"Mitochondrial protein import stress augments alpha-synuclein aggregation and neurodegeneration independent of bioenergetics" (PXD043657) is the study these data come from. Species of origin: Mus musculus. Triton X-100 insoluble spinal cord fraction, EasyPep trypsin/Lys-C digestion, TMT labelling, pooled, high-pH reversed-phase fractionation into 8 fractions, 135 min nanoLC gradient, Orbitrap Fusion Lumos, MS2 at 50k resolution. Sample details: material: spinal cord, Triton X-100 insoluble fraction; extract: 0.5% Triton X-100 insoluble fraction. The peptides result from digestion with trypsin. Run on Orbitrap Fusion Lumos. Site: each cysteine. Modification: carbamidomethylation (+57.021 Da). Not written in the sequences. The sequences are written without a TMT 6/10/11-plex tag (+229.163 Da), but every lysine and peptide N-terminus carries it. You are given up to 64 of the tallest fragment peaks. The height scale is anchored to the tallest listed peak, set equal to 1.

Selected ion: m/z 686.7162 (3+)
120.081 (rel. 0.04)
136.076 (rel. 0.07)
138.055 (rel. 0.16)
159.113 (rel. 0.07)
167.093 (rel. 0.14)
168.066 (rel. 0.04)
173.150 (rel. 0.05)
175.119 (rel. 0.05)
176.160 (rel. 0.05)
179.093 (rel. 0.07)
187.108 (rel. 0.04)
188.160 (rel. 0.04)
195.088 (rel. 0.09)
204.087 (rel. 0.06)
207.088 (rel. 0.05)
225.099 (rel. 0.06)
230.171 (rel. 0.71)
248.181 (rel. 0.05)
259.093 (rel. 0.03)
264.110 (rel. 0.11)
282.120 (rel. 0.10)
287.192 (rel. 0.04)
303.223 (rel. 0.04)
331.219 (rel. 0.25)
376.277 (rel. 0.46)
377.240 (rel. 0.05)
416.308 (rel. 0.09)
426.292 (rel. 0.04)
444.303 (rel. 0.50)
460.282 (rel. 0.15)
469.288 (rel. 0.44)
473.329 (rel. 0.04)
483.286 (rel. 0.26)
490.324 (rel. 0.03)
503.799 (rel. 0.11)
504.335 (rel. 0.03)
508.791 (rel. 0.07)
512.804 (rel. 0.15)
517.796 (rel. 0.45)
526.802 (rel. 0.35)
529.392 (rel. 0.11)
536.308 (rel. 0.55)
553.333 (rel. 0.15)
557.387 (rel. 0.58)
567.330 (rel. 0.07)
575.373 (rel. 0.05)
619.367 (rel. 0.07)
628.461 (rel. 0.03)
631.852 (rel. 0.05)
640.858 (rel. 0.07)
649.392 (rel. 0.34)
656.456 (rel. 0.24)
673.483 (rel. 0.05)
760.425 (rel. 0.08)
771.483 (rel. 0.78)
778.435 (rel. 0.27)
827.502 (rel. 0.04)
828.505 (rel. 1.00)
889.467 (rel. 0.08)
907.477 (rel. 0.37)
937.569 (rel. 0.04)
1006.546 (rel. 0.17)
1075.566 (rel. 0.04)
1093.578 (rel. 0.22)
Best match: TIIVDGHSVEELCK
Confidence: 0.99
Close rivals: none found
Bonds covered: 13 of 13 | Protein: Transketolase (Tkt, P40142) | Location: 213-226 | Protein's organism: Mus musculus | Observed mass: 2057.127 Da | Termini: one end was not made by the enzyme | Order not shown by the fragments: none
Explained peaks:
m/z 159.113: internal SV-CO
m/z 167.093: internal GH-CO
m/z 187.108: internal SV
m/z 195.088: internal GH
m/z 207.088: internal HS-H2O
m/z 225.099: internal HS
m/z 230.171: intact tag
m/z 259.093: internal EE
m/z 264.110: internal GHS-H2O
m/z 282.120: internal GHS
m/z 303.223: a1+
m/z 331.219: b1+
m/z 376.277: y1+
m/z 416.308: a2+
m/z 426.292: b2-H2O+
m/z 444.303: b2+
m/z 483.286: b7++
m/z 517.796: b8-H2O++
m/z 526.802: b8++
m/z 529.392: a3+
m/z 536.308: y2+
m/z 557.387: b3+
m/z 567.330: b9-H2O++
m/z 628.461: a4+
m/z 631.852: b10-H2O++
m/z 640.858: b10++
m/z 649.392: y3+
m/z 656.456: b4+
m/z 760.425: y4-H2O+
m/z 771.483: b5+
m/z 778.435: y4+
m/z 828.505: b6+
m/z 889.467: y5-H2O+
m/z 907.477: y5+
m/z 1006.546: y6+
m/z 1075.566: y7-H2O+
m/z 1093.578: y7+